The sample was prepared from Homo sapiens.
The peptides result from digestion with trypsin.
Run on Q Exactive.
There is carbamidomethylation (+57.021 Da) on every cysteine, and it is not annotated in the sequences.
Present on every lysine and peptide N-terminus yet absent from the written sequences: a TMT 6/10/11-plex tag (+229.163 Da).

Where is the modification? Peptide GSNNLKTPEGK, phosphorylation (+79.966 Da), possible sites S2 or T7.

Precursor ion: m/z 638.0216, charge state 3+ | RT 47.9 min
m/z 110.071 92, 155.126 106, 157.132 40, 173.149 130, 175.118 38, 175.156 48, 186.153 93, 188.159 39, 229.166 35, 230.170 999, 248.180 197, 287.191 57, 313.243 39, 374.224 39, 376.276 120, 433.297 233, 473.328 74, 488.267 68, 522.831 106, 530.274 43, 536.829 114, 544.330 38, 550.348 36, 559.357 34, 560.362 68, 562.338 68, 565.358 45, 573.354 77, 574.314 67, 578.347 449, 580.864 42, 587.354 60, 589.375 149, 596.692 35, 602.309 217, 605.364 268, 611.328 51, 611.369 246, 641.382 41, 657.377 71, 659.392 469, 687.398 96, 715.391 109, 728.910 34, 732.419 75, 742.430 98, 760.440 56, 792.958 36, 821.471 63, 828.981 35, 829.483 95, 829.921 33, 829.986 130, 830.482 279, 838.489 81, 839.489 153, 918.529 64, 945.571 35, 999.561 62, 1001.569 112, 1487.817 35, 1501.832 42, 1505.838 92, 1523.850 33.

GSNNLKT(ph)PEGK, with T7 as the site. b6^2+ at 536.829, b4 at 602.309 and b5 at 715.391 will fit T7 but will not fit S2.

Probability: 99%
Ion assignments:
- 376.276: y1
- 433.297: y2
- 562.338: y3
- 659.392: y4
- 287.191: b1
- 374.224: b2
- 488.267: b3
- 602.309: b4
- 715.391: b5
- 536.829: b6^2+
- 544.330: y3-H2O
- 641.382: y4-H2O
- 742.430: y5-H3PO4
- 550.348: y6-H3PO4^2+
- 578.347: b7-H3PO4^2+
- 574.314: a4
- 687.398: a5
- 605.364: prec-H3PO4^3+
- 230.170: tag ion